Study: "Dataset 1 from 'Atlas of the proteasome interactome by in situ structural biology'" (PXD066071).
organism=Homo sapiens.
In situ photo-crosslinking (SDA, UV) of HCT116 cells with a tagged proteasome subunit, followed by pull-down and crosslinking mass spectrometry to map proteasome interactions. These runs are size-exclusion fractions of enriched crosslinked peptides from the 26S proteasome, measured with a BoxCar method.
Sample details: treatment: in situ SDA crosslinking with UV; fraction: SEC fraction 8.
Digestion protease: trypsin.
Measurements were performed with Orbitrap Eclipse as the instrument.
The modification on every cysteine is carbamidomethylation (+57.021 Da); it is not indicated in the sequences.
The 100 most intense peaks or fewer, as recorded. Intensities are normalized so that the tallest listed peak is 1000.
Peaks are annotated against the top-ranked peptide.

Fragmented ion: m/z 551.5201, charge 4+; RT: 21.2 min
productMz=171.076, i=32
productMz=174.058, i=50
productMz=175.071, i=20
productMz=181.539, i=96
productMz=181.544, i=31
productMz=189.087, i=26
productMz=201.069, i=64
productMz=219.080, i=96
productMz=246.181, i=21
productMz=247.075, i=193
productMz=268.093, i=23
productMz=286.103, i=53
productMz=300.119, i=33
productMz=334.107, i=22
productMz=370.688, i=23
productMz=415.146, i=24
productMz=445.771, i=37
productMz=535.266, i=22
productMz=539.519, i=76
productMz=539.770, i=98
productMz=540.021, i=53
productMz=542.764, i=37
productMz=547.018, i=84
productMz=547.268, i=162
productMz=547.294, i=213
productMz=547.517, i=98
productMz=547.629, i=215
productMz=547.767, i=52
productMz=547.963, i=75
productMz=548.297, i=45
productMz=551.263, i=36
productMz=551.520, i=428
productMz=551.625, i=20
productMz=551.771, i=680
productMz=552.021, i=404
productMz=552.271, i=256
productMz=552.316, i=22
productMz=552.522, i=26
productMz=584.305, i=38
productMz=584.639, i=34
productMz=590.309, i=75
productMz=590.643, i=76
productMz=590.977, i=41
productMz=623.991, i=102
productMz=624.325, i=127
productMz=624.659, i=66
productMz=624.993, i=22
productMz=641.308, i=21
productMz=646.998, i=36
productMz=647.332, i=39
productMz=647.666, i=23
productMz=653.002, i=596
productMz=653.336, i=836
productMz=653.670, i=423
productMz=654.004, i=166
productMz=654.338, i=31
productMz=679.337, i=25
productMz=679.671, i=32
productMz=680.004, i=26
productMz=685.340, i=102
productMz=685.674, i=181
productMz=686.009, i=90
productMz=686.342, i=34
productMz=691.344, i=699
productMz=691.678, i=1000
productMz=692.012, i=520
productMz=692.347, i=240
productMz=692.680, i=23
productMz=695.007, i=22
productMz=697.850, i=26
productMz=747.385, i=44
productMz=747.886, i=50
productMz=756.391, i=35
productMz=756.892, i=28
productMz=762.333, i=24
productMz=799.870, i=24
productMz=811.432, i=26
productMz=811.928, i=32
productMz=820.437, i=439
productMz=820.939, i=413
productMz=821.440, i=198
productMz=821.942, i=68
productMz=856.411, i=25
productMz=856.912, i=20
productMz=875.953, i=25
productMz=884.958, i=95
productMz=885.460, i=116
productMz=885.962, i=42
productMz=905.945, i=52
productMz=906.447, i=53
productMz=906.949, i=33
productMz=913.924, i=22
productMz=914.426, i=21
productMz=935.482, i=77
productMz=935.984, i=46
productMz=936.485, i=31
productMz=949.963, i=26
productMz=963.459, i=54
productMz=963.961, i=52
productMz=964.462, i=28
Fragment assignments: 171.076 (internal ST-H2O), 189.087 (internal ST), 219.080 (a2), 246.181 (y2), 247.075 (b2), 334.107 (b3), 547.018 (precursor-H2O^4), 547.268 (precursor-NH3^4), 547.294 (y13^3), 547.517 (precursor-NH3^4 13C), 547.629 (y13^3 13C), 547.767 (precursor-NH3^4 13C2), 547.963 (y13^3 13C2), 548.297 (y13^3 13C3), 551.520 (precursor^4), 551.771 (precursor^4 13C), 552.021 (precursor^4 13C2), 552.271 (precursor^4 13C3), 590.309 (y14^3), 590.643 (y14^3 13C), 590.977 (y14^3 13C2), 623.991 (y15^3), 624.325 (y15^3 13C), 624.659 (y15^3 13C2), 624.993 (y15^3 13C3), 653.002 (y16^3), 653.336 (y16^3 13C), 653.670 (y16^3 13C2), 654.004 (y16^3 13C3), 691.344 (y17^3), 691.678 (y17^3 13C), 692.012 (y17^3 13C2), 692.347 (y17^3 13C3), 811.432 (y13-H2O^2), 811.928 (y13-NH3^2), 820.437 (y13^2), 820.939 (y13^2 13C), 821.440 (y13^2 13C2), 821.942 (y13^2 13C3), 875.953 (y14-H2O^2), 884.958 (y14^2), 885.460 (y14^2 13C), 885.962 (y14^2 13C2), 935.482 (y15^2), 935.984 (y15^2 13C), 936.485 (y15^2 13C2)
Suggested sequence: MDSTEPAYSEK[Trimethyl]RYDEIVK (strong)
Formula: C96H151N23O34S | Calculated monoisotopic mass: 2202.0514 Da | Bonds covered: 6 of 17 | Residues whose order the peaks leave open: P6-I16, V17-K18